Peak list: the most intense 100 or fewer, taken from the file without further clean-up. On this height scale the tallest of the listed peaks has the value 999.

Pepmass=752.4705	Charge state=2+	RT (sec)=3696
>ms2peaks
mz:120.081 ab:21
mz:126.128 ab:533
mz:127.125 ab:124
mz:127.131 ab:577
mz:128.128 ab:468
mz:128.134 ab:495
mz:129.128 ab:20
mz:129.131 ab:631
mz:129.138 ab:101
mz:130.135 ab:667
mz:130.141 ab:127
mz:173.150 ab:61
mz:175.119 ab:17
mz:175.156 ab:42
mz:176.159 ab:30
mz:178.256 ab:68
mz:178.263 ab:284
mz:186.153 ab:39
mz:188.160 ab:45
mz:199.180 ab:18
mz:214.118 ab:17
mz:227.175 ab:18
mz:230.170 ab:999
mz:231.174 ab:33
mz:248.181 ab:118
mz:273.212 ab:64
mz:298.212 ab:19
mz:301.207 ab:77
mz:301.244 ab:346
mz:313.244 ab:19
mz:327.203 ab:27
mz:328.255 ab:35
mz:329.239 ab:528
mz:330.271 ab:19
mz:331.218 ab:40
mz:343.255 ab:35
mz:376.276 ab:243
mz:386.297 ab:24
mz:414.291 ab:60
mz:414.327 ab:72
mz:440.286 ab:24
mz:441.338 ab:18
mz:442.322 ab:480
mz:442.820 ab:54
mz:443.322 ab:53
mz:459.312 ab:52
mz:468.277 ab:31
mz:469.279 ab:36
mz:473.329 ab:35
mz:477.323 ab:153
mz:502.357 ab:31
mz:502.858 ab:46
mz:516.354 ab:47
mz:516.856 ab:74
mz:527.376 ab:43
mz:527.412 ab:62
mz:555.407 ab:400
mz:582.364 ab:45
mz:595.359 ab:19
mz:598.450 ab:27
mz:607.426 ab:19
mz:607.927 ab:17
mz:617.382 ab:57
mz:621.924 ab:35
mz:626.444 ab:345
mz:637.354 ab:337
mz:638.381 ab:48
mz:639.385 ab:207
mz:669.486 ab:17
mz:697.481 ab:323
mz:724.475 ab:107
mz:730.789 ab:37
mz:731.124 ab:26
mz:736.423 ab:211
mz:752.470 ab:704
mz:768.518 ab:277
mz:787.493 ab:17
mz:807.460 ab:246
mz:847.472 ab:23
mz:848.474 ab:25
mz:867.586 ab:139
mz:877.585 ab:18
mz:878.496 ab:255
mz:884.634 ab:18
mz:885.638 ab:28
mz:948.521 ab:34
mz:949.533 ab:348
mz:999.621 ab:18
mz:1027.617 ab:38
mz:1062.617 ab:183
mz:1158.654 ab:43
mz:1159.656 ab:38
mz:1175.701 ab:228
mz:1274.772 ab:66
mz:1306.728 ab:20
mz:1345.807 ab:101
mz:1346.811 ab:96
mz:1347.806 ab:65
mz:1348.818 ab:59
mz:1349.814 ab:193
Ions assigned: y1 +K(tmt) = 376.276, y2 +T = 477.323, y3 +C(cam) = 637.354, y4 +V = 736.423, y5 +A = 807.460, y6 +A = 878.496, y7 +A = 949.533, y8 +L = 1062.617, y9 +L = 1175.701, b1 +(tmt)-V = 329.239, b2 +L = 442.322, b3 +L = 555.407, b4 +A = 626.444, b5 +A = 697.481, b6 +A = 768.518, b7 +V = 867.586, b8 +C(cam) = 1027.617, y2-H2O = 459.312, a1 = 301.244, a2 = 414.327, a3 = 527.412, a4 = 598.450, a5 = 669.486, a8 = 999.621, precursor^2 = 752.470, int(LL-CO) = 199.180, int(AAA) = 214.118, int(LL) = 227.175, int(LLA) = 298.212, int(LAAA) = 327.203, intact tag = 230.170, reporter = 126.128, reporter = 127.125, reporter = 127.131, reporter = 128.128, reporter = 128.134, reporter = 129.128, reporter = 129.131, reporter = 129.138, reporter = 130.135, reporter = 130.141, intact tag 13C = 231.174, b2 13C = 443.322
Likeliest peptide: (tmt)-VLLAAAVC(cam)TK(tmt) [very high]
Modifications: a TMT 6/10/11-plex tag on the N-terminus, carbamidomethylation on C8 and a TMT 6/10/11-plex tag on K10 | Calculated monoisotopic mass: 1502.9260 Da | Share of listed intensity explained: 79% | Backbone bonds with an ion: 9 of 9 | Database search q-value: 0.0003 | Order not fixed by the main ion series: none

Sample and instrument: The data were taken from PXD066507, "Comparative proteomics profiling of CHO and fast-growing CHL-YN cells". Material from Cricetulus griseus was analysed. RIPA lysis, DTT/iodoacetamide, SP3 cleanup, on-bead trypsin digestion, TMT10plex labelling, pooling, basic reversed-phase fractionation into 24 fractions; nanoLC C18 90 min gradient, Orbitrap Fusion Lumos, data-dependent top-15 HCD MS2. Sample conditions: tmt channels: CHO-K1-IgG cells, CHL-YN-IgG cells, lung tissue (triplicates); fraction: 23. Proteins were proteolysed with trypsin. Data were collected with HCD fragmentation on Orbitrap Fusion Lumos.